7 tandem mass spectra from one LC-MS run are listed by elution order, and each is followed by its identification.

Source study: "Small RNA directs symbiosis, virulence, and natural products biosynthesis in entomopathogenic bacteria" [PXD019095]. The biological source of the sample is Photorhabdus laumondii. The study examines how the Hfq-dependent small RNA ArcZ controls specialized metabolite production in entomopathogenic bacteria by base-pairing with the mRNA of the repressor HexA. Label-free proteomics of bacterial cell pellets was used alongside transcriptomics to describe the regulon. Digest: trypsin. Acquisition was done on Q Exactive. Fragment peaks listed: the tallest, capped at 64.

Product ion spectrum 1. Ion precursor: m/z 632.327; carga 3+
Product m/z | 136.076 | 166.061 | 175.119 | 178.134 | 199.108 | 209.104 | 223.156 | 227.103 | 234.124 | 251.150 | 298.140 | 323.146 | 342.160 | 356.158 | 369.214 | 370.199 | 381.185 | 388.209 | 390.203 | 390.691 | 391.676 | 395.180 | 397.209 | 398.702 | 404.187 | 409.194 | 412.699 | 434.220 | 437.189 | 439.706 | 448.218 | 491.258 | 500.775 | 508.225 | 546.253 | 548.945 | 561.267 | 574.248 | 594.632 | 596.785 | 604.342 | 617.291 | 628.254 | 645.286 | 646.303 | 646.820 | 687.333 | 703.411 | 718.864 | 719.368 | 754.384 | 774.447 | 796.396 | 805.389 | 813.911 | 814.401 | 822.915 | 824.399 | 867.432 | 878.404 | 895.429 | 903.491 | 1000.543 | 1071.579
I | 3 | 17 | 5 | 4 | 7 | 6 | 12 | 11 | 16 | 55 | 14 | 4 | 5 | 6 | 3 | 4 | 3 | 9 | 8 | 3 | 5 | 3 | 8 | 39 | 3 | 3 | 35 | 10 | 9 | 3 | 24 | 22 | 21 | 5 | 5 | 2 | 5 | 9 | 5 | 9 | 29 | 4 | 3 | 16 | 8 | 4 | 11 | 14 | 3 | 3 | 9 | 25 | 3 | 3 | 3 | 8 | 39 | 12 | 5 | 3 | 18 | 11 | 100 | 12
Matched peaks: y1+ at 175.12, y5+ at 491.26, y6+ at 604.34, y7+ at 703.41, y8+ at 774.45, y9+ at 903.49, y10+ at 1000.54, y10++ at 500.78, y11+ at 1071.58, y14++ at 718.86, y15++ at 754.38, y16++ at 822.92, y16+++ at 548.95, y17+++ at 594.63, b2+ at 251.15, b3+ at 388.21, b6+ at 687.33, b7+ at 824.40, b7++ at 412.70, b8+ at 895.43, b8++ at 448.22, b10++ at 561.27, b11++ at 596.79, y16-H2O++ at 813.91, y16-NH3++ at 814.40, b3-H2O+ at 370.20, b7-NH3++ at 404.19, b8-NH3+ at 878.40, b8-NH3++ at 439.71, a2+ at 223.16, a7+ at 796.40, a8+ at 867.43, internal PE-CO at 199.11, internal HA at 209.10, internal PE at 227.10, internal APE at 298.14, internal HAN at 323.15, internal PEAV at 397.21, internal HANN at 437.19, y14++ M+1 at 719.37
Best match: LHHANNHAPEAVITGASR
Match confidence: confident
Species: Photorhabdus laumondii
Measured neutral mass: 1893.959 Da
Stretches of unproven order: T14-S17

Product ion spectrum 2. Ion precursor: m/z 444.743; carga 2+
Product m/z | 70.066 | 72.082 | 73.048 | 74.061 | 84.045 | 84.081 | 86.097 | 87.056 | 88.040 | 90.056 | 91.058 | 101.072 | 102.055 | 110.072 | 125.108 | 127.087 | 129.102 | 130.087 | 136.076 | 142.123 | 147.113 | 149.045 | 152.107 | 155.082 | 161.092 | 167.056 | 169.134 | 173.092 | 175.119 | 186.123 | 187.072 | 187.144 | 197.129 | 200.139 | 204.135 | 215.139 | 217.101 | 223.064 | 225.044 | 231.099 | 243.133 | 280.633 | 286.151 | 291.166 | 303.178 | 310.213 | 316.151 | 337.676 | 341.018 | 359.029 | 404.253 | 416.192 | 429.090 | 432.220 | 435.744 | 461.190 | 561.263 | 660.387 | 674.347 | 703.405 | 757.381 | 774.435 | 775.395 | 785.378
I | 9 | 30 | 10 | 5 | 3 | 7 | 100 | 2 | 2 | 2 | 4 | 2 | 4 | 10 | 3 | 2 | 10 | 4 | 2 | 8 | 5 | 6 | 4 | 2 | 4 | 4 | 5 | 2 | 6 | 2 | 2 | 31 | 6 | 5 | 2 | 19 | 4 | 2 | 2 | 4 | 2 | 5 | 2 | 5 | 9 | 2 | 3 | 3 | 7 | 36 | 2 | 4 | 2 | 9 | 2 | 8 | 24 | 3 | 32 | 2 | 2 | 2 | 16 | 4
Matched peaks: y1+ at 175.12, y2+ at 303.18, y3+ at 432.22, y4+ at 561.26, y5+ at 674.35, y5++ at 337.68, y6+ at 775.40, b2+ at 215.14, y2-NH3+ at 286.15, y6-H2O+ at 757.38, b2-H2O+ at 197.13, b3-H2O+ at 310.21, a2+ at 187.14, internal IE at 243.13, T immonium at 74.06, E-H2O immonium at 84.05, L/I immonium at 86.10, Q immonium at 101.07, E immonium at 102.06
Best match: LTIEEQR
Match confidence: confident
Species: Photorhabdus laumondii
Measured neutral mass: 887.471 Da
Stretches of unproven order: none

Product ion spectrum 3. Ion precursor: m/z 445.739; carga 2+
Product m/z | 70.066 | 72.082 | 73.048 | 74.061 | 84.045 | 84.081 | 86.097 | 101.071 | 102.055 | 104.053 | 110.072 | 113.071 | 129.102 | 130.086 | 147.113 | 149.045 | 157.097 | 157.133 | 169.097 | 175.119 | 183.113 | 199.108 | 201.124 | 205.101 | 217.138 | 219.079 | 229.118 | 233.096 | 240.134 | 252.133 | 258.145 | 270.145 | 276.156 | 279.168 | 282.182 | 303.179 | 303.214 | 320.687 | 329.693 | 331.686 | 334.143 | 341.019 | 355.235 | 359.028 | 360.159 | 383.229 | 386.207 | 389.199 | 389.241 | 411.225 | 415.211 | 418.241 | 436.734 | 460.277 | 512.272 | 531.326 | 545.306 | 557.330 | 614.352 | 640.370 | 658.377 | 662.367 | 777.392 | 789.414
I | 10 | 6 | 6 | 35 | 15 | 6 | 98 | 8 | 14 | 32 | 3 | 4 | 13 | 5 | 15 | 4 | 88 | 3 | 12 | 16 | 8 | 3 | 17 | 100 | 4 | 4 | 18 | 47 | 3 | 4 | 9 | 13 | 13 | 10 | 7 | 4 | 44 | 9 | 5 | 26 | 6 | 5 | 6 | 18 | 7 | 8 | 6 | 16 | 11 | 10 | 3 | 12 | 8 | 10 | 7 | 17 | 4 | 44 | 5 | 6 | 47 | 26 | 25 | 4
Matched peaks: y1+ at 147.11, y2+ at 276.16, y3+ at 389.24, y4+ at 460.28, y5+ at 557.33, y5++ at 279.17, y6+ at 658.38, y6++ at 329.69, y7+ at 789.41, b2+ at 233.10, b3+ at 334.14, y1-H2O+ at 129.10, y1-NH3+ at 130.09, y2-H2O+ at 258.15, y6-H2O+ at 640.37, y6-H2O++ at 320.69, y7-H2O++ at 386.21, a1+ at 74.06, a2+ at 205.10, precursor-H2O++ at 436.73, internal PA at 169.10, internal TP at 199.11, internal TPA-H2O at 252.13, internal TPA at 270.15, internal PAI at 282.18, internal TPAI at 383.23, internal PAIE at 411.23, P immonium at 70.07, E-H2O immonium at 84.05, K-NH3 immonium at 84.08, L/I immonium at 86.10, E immonium at 102.06, M immonium at 104.05
Best match: TMTPAIEK
Match confidence: confident
Species: Photorhabdus laumondii
Measured neutral mass: 889.463 Da
Stretches of unproven order: none

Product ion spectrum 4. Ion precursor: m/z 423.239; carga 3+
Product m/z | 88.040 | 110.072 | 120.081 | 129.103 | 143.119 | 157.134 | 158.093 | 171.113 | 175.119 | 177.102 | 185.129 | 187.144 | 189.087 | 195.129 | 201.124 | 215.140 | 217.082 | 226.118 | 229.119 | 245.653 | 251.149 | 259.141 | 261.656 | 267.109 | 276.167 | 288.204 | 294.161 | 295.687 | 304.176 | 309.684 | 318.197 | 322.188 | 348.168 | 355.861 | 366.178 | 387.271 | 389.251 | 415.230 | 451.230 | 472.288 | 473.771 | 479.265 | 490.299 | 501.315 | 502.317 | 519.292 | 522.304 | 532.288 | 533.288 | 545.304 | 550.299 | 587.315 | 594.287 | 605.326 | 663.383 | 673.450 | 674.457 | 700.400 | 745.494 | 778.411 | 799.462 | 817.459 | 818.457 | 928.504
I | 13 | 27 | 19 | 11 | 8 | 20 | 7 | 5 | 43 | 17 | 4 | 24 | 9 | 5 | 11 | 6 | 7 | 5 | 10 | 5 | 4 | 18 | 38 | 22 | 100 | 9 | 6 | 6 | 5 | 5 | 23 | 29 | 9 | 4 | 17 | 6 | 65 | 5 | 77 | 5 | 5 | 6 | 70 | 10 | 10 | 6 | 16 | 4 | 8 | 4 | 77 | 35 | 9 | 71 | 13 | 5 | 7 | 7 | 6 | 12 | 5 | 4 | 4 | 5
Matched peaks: y1+ at 175.12, y2+ at 276.17, y3+ at 389.25, y3++ at 195.13, y4+ at 490.30, y4++ at 245.65, y5+ at 605.33, b2+ at 185.13, b3+ at 322.19, b4+ at 451.23, b4++ at 226.12, b5+ at 550.30, b6+ at 663.38, b7+ at 778.41, y1-NH3+ at 158.09, y2-NH3+ at 259.14, y4-H2O+ at 472.29, y5-H2O+ at 587.32, y5-H2O++ at 294.16, y6-H2O+ at 700.40, y7-H2O+ at 799.46, y8-H2O+ at 928.50, y9-H2O++ at 533.29, b3-H2O+ at 304.18, b5-H2O+ at 532.29, a2+ at 157.13, a5+ at 522.30, internal TI-CO at 187.14, internal DT-CO at 189.09, internal EV-CO at 201.12, internal TI at 215.14, internal DT at 217.08, internal EV at 229.12, internal IH at 251.15, internal HE at 267.11, internal HEV-H2O at 348.17, internal HEV at 366.18, internal IHEV at 479.27, D immonium at 88.04, H immonium at 110.07
Best match: AIHEVLDTITR
Match confidence: confident
Species: Photorhabdus laumondii
Measured neutral mass: 1266.695 Da
Stretches of unproven order: A1-I2

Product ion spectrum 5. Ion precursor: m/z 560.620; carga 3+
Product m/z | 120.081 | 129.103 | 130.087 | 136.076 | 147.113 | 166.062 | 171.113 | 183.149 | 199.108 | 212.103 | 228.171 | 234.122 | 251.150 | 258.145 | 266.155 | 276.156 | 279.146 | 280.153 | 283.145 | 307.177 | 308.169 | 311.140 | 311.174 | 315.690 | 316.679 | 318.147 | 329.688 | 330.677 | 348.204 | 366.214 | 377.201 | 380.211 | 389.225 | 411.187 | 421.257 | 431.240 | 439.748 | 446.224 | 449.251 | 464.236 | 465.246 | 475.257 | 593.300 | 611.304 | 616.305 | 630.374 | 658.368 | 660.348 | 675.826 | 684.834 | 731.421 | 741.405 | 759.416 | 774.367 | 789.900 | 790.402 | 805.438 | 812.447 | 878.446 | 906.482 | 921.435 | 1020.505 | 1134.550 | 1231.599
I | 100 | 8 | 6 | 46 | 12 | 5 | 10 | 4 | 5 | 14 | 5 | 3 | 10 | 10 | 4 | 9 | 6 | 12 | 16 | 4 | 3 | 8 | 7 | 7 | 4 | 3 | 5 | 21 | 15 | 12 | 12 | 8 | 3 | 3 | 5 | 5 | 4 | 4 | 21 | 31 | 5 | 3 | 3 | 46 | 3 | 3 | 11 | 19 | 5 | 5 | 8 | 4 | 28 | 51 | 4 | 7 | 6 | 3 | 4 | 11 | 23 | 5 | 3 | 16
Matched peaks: y1+ at 147.11, y2+ at 276.16, y3+ at 377.20, y4+ at 464.24, y5+ at 611.30, y6+ at 774.37, y7+ at 921.44, y8+ at 1020.51, y9+ at 1134.55, y10+ at 1231.60, y10++ at 616.31, y11++ at 684.83, y13++ at 789.90, b2+ at 199.11, b4+ at 449.25, b6+ at 660.35, b6++ at 330.68, b7+ at 759.42, b7++ at 380.21, b8+ at 906.48, y1-H2O+ at 129.10, y1-NH3+ at 130.09, y2-H2O+ at 258.15, y4-H2O+ at 446.22, y11-H2O++ at 675.83, b4-H2O+ at 431.24, b7-H2O+ at 741.41, a2+ at 171.11, a4+ at 421.26, a7+ at 731.42, internal PN at 212.10, internal IH at 251.15, internal FY-CO at 283.15, internal FY at 311.14, internal PNV at 311.17, internal PIH at 348.20, internal PIHPNV at 658.37, F immonium at 120.08, Y immonium at 136.08, y4+ M+1 at 465.25, y13++ M+1 at 790.40
Best match: TPIHPNVFYFSTEK
Match confidence: confident
Measured neutral mass: 1678.838 Da
Stretches of unproven order: none

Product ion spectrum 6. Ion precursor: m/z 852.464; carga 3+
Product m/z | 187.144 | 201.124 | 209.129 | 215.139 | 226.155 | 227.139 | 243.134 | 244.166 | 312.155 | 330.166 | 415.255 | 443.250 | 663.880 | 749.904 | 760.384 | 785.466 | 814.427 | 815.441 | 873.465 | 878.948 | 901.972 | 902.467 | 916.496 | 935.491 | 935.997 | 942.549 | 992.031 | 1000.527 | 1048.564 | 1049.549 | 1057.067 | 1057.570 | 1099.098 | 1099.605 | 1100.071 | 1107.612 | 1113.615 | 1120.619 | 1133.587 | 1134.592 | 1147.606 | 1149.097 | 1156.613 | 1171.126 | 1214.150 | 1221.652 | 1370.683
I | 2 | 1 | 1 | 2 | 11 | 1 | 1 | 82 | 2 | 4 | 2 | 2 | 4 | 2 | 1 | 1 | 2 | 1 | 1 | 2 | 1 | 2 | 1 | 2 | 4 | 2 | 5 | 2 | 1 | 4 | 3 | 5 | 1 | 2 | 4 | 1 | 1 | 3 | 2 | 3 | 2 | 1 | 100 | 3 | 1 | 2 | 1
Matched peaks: y2+ at 244.17, y13++ at 785.47, y16++ at 936.00, y17++ at 1000.53, y18++ at 1057.07, y19++ at 1113.62, y20++ at 1171.13, y21++ at 1221.65, b2+ at 215.14, b3+ at 330.17, b4+ at 443.25, b7+ at 814.43, b12+ at 1370.68, b15++ at 901.97, b19++ at 1099.10, b20++ at 1156.61, y2-H2O+ at 226.16, y2-NH3+ at 227.14, y18-NH3++ at 1048.56, b3-H2O+ at 312.16, b20-H2O++ at 1147.61, a2+ at 187.14, a4+ at 415.26, internal LE at 243.13, b7+ M+1 at 815.44, b15++ M+1 at 902.47, y18++ M+1 at 1057.57, b19++ M+1 at 1099.61
Best match: LTDILEEGDRVEIYRPLLADPK
Match confidence: confident
Species: Photorhabdus laumondii
Measured neutral mass: 2554.370 Da
Stretches of unproven order: G8-D9, R10-E12, I13-R15, P16-A19, P21-K22

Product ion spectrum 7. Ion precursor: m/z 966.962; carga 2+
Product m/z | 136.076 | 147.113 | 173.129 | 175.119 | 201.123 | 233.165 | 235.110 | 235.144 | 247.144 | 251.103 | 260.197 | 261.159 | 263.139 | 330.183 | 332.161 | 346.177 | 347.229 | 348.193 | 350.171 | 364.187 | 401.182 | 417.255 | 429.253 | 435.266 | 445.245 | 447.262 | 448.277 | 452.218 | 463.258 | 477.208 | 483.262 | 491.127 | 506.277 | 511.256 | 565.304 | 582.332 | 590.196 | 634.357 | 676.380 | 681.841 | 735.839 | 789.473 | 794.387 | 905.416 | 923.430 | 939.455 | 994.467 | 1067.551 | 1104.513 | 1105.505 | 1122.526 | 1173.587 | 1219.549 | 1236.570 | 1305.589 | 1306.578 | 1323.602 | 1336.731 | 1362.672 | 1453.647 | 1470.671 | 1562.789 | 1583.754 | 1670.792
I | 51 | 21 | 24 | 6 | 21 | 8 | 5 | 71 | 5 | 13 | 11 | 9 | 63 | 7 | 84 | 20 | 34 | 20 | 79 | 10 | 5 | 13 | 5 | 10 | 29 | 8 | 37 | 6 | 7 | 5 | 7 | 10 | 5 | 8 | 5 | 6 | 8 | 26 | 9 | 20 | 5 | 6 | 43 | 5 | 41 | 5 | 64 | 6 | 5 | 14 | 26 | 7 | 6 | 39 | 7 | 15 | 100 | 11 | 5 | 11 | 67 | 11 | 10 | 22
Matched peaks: y1+ at 147.11, y2+ at 260.20, y3+ at 347.23, y4+ at 448.28, y5+ at 634.36, y6+ at 794.39, y7+ at 923.43, y8+ at 994.47, y9+ at 1122.53, y10+ at 1236.57, y11+ at 1323.60, y12+ at 1470.67, y12++ at 735.84, y13+ at 1583.75, y14+ at 1670.79, b2+ at 263.14, b3+ at 350.17, b4+ at 463.26, b8+ at 939.46, y7-H2O+ at 905.42, y9-H2O+ at 1104.51, y9-NH3+ at 1105.51, y10-NH3+ at 1219.55, y11-H2O+ at 1305.59, y11-NH3+ at 1306.58, y12-NH3+ at 1453.65, b3-H2O+ at 332.16, b4-H2O+ at 445.25, a2+ at 235.14, a4+ at 435.27, internal SL-CO at 173.13, internal SL at 201.12, internal LF-CO at 233.17, internal FS at 235.11, internal YS at 251.10, internal LF at 261.16, internal SLF-H2O at 330.18, internal YSL-H2O at 346.18, internal SLF at 348.19, internal YSL at 364.19, internal SNQA at 401.18, internal FSNQ at 477.21, internal YSLF at 511.26, Y immonium at 136.08
Best match: VYSLFSNQAEC(+57.02)WTSLK
Match confidence: confident
Species: Photorhabdus laumondii
Measured neutral mass: 1931.909 Da
Stretches of unproven order: V1-Y2